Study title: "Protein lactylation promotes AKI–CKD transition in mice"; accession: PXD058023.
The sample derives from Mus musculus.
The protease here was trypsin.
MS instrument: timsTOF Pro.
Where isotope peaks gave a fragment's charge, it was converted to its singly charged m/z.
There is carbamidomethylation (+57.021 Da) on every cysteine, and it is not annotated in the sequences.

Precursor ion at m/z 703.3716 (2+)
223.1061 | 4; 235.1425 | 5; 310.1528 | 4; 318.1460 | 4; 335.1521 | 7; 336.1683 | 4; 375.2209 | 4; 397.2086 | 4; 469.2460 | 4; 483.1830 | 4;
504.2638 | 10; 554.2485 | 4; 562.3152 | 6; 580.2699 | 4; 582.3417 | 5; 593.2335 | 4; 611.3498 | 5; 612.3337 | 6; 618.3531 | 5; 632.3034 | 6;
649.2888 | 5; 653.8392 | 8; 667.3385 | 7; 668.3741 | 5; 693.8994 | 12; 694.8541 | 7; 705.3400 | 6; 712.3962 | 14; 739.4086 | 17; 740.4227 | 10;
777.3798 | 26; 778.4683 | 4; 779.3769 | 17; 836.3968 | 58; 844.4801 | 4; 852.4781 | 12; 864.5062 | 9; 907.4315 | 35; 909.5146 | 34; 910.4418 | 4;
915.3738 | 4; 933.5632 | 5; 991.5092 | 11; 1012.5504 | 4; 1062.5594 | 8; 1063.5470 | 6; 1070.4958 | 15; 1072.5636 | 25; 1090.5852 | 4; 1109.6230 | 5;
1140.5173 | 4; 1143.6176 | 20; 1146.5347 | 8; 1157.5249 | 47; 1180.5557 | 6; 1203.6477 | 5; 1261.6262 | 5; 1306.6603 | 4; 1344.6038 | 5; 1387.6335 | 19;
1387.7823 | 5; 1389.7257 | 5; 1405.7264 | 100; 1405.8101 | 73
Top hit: VYAYGLALK(hib)HAN
Conf.: 90%
Formula: C66H100N16O18
Backbone bonds with an ion: 7 of 11
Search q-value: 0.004
Precursor neutral mass: 1404.729 Da
Order not shown by the fragments: L8-N12
Fragment annotation: a2 = 235.14, b5 = 554.25, y11²⁺ = 653.84, b6 = 667.34, y5 = 668.37, precursor-NH3²⁺ = 694.85, y6 = 739.41, y7 = 852.48, y8 = 909.51, y9 = 1072.56, y10 = 1143.62, y11 = 1306.66